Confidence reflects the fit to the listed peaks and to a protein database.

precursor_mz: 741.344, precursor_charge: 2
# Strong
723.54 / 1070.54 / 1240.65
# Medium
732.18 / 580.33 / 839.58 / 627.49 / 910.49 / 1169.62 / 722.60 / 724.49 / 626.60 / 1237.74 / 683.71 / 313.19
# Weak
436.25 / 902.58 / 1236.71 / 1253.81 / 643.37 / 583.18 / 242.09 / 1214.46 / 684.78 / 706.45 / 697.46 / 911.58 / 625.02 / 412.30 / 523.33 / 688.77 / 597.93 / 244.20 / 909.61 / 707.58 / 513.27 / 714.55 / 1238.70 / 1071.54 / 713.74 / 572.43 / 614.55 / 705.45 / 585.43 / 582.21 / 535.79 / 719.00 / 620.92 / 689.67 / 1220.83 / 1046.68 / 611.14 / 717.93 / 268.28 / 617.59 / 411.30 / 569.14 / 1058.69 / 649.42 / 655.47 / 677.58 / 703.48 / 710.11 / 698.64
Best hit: LQAVC(cam)AVC(cam)GSSSSR (prob. 99%)
Molecular formula: C57H100N20O22S2
Backbone bonds with an ion: 8 of 13
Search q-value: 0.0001
From protein: Thymidine kinase (tdk, P65230)
Protein positions: 141-154
Organism: Staphylococcus aureus
Order not shown by the fragments: L1-Q2, V7-C8, S11-R14
Matched peaks:
y4+	436.25
y5+ +S	523.33
y6+ +G	580.33
y8+ +VC(cam)	839.58
y9+ +A	910.49
y10+ +C(cam)	1070.54
y10++	535.79
y11+ +V	1169.62
y11++	585.43
y12+ +A	1240.65
y12++	620.92
b2+ +LQ	242.09
b3+ +A	313.19
b4+ +V	412.30
b5+ +C(cam)	572.43
b6+ +A	643.37
b8+ +VC(cam)	902.58
b10+ +GS	1046.68
y2-H2O+	244.20
y8-H2O++	411.30
a7+	714.55
parent-H2O++	732.18
y9+ isotope	911.58
y10+ isotope	1071.54

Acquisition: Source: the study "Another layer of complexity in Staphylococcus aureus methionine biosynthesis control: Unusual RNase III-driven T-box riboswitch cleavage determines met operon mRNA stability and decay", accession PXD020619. The sample analysed here came from Staphylococcus aureus subsp. aureus str. Newman. Proteolytic enzyme: trypsin. The experiment used CID for fragmentation. The fragment scans are low resolution (about ±0.5 m/z).